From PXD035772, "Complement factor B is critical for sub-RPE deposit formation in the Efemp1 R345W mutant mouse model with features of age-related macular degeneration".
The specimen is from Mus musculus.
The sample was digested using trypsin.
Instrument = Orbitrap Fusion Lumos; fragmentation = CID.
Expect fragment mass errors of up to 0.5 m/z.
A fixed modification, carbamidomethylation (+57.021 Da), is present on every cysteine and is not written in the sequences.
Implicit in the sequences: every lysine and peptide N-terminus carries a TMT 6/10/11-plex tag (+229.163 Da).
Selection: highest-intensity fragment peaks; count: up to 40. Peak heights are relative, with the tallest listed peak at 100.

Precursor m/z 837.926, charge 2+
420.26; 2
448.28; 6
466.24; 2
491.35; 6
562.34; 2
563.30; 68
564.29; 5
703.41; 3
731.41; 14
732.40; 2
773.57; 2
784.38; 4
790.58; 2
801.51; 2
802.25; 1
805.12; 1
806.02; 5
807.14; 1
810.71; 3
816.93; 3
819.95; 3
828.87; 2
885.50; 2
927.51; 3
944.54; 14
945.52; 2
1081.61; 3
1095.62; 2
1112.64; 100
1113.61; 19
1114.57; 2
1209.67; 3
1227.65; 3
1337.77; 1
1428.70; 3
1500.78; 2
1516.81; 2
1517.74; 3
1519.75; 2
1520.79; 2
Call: W[Dioxidation]DPAPGPVQQYR [90%]
Modifications: dioxidation on W1
Molecular formula: C73[13C]4H112N19[15N]O22
Calculated monoisotopic mass: 1673.8365 Da
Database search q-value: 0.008
Protein's organism: Mus musculus
Measured neutral mass: 1673.837 Da
Stretches of unproven order: P3-A4, P5-G6, P7-V8
Annotation: y10 at 1112.64, b2 at 563.30, y10 M+1 at 1113.61, b4 at 731.41, y8 at 944.54, b2 M+1 at 564.29, a4 at 703.41, y11 at 1227.65, b8 at 1081.61, y8-NH3 at 927.51, b6 at 885.50, b11 at 1500.78, y8 M+1 at 945.52, y3 at 466.24, a1 at 420.26, y10-NH3 at 1095.62, parent-H2O²⁺ at 828.87, b4 M+1 at 732.40, b10 at 1337.77